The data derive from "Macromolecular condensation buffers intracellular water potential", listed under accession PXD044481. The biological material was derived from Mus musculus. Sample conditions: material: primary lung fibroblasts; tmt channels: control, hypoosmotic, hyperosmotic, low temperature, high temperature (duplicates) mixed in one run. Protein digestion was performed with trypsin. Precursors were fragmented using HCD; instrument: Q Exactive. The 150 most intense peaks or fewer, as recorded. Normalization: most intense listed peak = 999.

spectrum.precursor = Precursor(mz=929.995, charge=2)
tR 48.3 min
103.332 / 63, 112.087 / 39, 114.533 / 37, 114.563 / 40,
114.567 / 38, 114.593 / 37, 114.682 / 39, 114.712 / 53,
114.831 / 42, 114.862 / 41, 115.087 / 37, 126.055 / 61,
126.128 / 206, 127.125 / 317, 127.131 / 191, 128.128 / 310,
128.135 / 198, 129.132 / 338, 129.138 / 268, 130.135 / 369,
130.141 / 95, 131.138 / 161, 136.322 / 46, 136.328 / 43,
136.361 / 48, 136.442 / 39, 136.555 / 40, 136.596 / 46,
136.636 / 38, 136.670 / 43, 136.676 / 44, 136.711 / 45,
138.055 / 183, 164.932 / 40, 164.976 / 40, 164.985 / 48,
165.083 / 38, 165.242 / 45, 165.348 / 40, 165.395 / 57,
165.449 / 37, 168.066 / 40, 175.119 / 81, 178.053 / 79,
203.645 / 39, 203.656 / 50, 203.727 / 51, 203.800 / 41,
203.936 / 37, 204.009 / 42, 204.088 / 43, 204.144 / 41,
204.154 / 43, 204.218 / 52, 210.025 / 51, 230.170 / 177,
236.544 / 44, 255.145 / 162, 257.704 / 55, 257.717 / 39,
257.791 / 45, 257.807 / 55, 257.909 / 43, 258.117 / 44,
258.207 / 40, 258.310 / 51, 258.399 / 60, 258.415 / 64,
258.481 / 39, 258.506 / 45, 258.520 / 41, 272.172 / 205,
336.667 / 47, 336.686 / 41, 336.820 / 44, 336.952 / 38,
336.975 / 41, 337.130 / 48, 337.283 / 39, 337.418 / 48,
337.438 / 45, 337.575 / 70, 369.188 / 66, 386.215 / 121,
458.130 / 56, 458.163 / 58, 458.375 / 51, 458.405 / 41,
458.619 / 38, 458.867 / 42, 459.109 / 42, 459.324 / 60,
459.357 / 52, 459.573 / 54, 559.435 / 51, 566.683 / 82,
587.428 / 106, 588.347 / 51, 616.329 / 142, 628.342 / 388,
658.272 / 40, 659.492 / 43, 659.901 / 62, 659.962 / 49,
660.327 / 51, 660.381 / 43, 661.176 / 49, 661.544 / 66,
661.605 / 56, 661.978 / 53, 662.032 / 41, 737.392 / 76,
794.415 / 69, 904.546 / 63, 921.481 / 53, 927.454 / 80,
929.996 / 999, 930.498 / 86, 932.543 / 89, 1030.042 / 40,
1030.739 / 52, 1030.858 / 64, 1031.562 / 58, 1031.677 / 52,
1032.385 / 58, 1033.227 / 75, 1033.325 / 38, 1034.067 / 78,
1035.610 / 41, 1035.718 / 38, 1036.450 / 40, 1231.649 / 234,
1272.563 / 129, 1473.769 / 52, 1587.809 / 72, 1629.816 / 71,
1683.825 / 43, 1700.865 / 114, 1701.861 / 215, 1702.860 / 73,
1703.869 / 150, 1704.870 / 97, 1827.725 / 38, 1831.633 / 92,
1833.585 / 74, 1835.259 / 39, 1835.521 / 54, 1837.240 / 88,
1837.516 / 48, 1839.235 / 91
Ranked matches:
#1 (tmt)-K(tmt)GC(cam)QPSDIENPR [99%]
Modified residues: a TMT 6/10/11-plex tag on the N-terminus, a TMT 6/10/11-plex tag on K1 and carbamidomethylation on C3
Elemental formula: C72[13C]8H133N21[15N]2O25S
Bond coverage: 6 of 11
Protein's organism: Mus musculus
Residues whose order the peaks leave open: G2-Q4, P5-D7, I8-E9
Ions assigned: 175.12 (y1) | 272.17 (y2) | 386.22 (y3) | 628.34 (y5) | 927.45 (y8) | 1272.56 (y11) | 587.43 (b1) | 932.54 (b4) | 1231.65 (b7) | 616.33 (b7^2+) | 1473.77 (b9) | 737.39 (b9^2+) | 1587.81 (b10) | 794.42 (b10^2+) | 255.15 (y2-NH3) | 369.19 (y3-NH3) | 559.44 (a1) | 904.55 (a4) | 921.48 (precursor-NH3^2+) | 930.00 (precursor^2+) | 112.09 (imm. R-NH3) | 230.17 (intact tag) | 126.13 (reporter ion) | 127.13 (reporter ion) | 127.13 (reporter ion) | 128.13 (reporter ion) | 128.14 (reporter ion) | 129.13 (reporter ion) | 129.14 (reporter ion) | 130.14 (reporter ion) | 130.14 (reporter ion) | 131.14 (reporter ion) | 930.50 (precursor^2+ isotope)